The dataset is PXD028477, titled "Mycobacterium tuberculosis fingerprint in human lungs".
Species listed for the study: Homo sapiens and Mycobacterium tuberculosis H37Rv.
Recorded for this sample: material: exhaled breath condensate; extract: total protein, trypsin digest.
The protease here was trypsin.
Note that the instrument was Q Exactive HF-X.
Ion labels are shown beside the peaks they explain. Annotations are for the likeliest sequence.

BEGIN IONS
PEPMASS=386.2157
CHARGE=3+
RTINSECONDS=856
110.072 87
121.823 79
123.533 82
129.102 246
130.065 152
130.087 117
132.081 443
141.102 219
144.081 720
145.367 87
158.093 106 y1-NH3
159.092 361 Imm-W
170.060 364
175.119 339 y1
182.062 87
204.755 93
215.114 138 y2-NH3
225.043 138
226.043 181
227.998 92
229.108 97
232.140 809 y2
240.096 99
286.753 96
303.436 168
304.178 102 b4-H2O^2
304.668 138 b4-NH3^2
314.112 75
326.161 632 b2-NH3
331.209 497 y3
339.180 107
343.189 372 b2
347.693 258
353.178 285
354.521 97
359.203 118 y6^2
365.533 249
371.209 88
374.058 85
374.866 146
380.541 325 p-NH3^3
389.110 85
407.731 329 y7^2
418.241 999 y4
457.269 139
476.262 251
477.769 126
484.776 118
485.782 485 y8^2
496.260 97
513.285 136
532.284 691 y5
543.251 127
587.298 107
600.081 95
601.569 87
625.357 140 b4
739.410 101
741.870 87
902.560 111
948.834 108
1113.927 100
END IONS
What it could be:
1. WRPK(+57.02)NSVGR [0.90]
Modifications: carbamidomethylation on K4; Calculated mass: 1155.6261 Da; Matched intensity: 49%; Bond coverage: 8 of 8; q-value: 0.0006; Protein: Fibronectin (FN1, P02751); Protein's organism: Homo sapiens